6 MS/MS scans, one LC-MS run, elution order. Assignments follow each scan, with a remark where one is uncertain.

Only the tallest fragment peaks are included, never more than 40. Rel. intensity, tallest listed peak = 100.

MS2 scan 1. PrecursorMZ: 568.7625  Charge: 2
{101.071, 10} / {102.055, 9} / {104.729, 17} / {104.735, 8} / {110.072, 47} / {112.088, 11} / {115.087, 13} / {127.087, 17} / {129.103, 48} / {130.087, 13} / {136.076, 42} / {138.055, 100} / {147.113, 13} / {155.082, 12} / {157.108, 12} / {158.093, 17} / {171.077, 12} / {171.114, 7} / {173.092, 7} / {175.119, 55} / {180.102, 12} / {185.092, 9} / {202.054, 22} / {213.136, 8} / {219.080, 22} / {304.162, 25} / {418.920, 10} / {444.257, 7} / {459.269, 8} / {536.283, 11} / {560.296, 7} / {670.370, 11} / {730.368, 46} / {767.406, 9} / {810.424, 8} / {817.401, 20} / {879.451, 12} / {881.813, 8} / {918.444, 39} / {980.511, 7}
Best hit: AM[Oxidation]TSPC[Propionamide]GNIR, probability 0.75 / none of these, probability 0.25
Labelled peaks: 112.088 (R-NH3 immonium) | 155.082 (b2-CH4SO) | 157.108 (y1-H2O) | 158.093 (y1-NH3) | 175.119 (y1) | 219.080 (b2) | 459.269 (y4) | 730.368 (y6) | 817.401 (y7) | 918.444 (y8)

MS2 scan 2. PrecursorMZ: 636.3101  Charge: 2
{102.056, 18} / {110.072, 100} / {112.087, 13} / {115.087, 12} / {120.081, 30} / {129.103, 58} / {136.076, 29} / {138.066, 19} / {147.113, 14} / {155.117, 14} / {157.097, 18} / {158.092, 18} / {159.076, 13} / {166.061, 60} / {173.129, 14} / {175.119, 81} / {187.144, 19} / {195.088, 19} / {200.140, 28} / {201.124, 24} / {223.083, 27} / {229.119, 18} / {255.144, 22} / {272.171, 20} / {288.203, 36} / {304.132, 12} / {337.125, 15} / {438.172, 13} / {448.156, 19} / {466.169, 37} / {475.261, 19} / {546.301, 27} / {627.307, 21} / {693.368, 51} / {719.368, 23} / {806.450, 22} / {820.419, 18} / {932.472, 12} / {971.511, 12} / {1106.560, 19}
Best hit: [Formyl]-HGNEIFAAASAR, probability 0.90
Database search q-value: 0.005
Labelled peaks: 102.056 (E immonium) | 110.072 (H immonium) | 112.087 (R-NH3 immonium) | 120.081 (F immonium) | 138.066 (a1) | 158.092 (y1-NH3) | 159.076 (int. AS) | 166.061 (b1) | 175.119 (y1) | 195.088 (a2) | 223.083 (b2) | 337.125 (b3) | 438.172 (a4) | 448.156 (b4-H2O) | 466.169 (b4) | 475.261 (y5) | 546.301 (y6) | 627.307 (precursor-H2O²⁺) | 693.368 (y7) | 806.450 (y8) | 1106.560 (y11)

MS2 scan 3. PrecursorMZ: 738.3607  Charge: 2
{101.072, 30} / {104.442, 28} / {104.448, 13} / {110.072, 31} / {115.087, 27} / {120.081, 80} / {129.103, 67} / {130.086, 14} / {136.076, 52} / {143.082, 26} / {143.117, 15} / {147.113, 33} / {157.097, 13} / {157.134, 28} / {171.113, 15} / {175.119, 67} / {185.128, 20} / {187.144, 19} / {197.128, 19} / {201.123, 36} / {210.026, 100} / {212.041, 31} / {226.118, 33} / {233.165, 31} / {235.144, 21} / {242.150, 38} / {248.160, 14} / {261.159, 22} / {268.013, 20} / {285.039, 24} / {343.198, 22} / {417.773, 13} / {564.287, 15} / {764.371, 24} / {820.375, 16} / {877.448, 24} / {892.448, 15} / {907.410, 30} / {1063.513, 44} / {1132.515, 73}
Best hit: AAVTPQSAEWMQR with an M+1 precursor, probability 0.99
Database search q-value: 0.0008
Labelled peaks: 101.072 (Q immonium) | 115.087 (a2) | 143.082 (b2) | 175.119 (y1) | 242.150 (b3) | 343.198 (b4) | 820.375 (y6) | 907.410 (y7) | 1132.515 (y9)

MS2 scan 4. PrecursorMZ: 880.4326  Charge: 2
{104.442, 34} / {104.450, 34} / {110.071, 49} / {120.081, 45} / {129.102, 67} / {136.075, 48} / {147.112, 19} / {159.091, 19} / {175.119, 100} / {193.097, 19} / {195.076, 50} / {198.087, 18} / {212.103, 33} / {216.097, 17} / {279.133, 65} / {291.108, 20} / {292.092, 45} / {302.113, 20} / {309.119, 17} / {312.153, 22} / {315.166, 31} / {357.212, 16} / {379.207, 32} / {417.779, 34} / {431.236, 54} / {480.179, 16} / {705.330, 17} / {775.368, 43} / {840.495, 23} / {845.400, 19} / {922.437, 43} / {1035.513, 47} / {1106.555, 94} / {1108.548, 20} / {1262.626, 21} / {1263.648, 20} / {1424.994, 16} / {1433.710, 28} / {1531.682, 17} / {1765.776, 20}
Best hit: NPNGNGVALFTQDGGAAR with an M+1 precursor, probability 0.99
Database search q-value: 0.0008
Labelled peaks: 120.081 (F immonium) | 175.119 (y1) | 195.076 (b2-NH3) | 212.103 (b2) | 309.119 (b3-NH3) | 431.236 (y5) | 480.179 (b5-NH3) | 775.368 (y8) | 922.437 (y9) | 1035.513 (y10) | 1106.555 (y11) | 1433.710 (y15)

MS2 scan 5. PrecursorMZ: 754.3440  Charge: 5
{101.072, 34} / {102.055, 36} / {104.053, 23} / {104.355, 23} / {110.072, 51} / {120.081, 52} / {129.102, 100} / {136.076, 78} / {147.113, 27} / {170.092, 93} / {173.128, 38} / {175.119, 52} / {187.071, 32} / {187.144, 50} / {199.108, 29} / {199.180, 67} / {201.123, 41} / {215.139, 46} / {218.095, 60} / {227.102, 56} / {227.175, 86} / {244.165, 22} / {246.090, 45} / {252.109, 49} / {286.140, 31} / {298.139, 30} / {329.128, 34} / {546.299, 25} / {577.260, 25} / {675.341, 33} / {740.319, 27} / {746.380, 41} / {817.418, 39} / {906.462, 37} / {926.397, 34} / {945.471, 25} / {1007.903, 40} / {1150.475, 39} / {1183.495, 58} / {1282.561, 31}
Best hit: NMTLDQGKPLAEAVGEVASC[Carbamidomethyl]SE[Methyl]HADWHAEEC[Carbamidomethyl]RR, probability 0.10 / NMTLDQGKPLAEAVGEVASC[Carbamidomethyl]SEHADWHAE[Methyl]EC[Carbamidomethyl]RR, probability 0.10 / NMTLDQGKPLAEAVGEVASC[Carbamidomethyl]SEHADWHAEE[Methyl]C[Carbamidomethyl]RR, probability 0.10 / NMTLDQGKPLAEAVGEVASC[Carbamidomethyl]SEHAD[Methyl]WHAEEC[Carbamidomethyl]RR, probability 0.05 / none of these, probability 0.65
Positional isomers that this scan does not fully resolve.
Labelled peaks, assuming the first: 101.072 (Q immonium) | 102.055 (E immonium) | 104.053 (M immonium) | 110.072 (H immonium) | 175.119 (y1) | 218.095 (a2) | 246.090 (b2) | 329.128 (b3-H2O) | 1007.903 (y16²⁺) | 1150.475 (y19²⁺)

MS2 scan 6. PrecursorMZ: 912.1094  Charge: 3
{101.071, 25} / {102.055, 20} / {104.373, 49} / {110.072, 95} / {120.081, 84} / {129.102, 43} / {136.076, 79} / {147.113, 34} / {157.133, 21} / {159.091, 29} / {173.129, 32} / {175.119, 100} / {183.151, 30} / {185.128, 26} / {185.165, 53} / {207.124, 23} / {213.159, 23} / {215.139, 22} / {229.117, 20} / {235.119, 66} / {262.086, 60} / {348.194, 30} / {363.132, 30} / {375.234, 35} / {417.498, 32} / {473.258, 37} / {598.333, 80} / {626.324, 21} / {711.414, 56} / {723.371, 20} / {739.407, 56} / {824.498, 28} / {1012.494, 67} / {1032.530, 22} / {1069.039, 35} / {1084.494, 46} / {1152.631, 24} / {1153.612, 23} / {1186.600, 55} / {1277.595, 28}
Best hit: M[Oxidation]NTPHLSSTVFIVDDDEAVRDSLR with an M+1 precursor, probability 0.90
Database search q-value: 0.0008
Labelled peaks: 102.055 (E immonium) | 110.072 (H immonium) | 120.081 (F immonium) | 175.119 (y1) | 262.086 (b2) | 348.194 (int. TVF) | 363.132 (b3) | 375.234 (y3) | 473.258 (y8²⁺) | 1012.494 (y18²⁺) | 1069.039 (y19²⁺) | 1084.494 (b10)

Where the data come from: The sample was prepared from Bordetella bronchiseptica. The study examines how Bordetella species cope with copper excess. Bacteria grown in Stainer-Scholte medium with or without 2 mM CuSO4 were analysed by shotgun proteomics of soluble and insoluble fractions to find copper-induced proteins. Sample details: material: cells; medium: Stainer-Scholte medium. Peptides were generated by digestion with trypsin. Instrument = Q Exactive.